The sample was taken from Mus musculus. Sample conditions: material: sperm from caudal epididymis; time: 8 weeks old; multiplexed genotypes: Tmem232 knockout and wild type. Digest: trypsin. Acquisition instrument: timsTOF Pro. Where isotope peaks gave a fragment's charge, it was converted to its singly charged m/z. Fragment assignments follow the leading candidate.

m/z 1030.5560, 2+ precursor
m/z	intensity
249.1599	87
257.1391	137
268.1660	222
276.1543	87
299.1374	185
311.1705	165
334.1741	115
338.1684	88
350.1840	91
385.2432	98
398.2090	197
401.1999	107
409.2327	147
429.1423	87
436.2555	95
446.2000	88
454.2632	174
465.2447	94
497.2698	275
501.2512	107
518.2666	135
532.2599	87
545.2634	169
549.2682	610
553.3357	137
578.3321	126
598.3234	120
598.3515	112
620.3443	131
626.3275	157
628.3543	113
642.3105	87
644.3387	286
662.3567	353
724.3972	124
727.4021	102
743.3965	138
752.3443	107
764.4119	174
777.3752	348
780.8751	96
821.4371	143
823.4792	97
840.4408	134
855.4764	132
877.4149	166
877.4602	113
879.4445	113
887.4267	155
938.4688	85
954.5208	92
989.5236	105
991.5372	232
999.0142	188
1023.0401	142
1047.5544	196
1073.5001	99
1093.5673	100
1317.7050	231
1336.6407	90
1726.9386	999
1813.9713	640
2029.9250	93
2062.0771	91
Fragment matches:
y5 549.2682
y6 662.3567
y7 777.3752
y9 989.5236
y12 1317.7050
y16 1726.9386
y17 1813.9713
b3 334.1741
b5 545.2634
b6 644.3387
b7 743.3965
y6-64 598.3515
b6-18 626.3275
internal LPG 268.1660
internal PNV 311.1705
internal FSPN 446.2000
Shortlist:
- VFSPNVVNLTLVDLPGM[Oxidation]TK (confidence 0.98)
Formula: C93H154N22O28S
Theoretical neutral mass: 2059.1024 Da
Error: -2.4 ppm
Backbone bonds with an ion: 9 of 18
Source protein: Dynamin-1-like protein (Dnm1l, Q8K1M6)
Position in protein: 134-152
Organism: Mus musculus
Neutral mass: 2059.097 Da
Residues the ladder does not order: V1-F2, P4-N5, N8-T10, L11-V12, P15-K19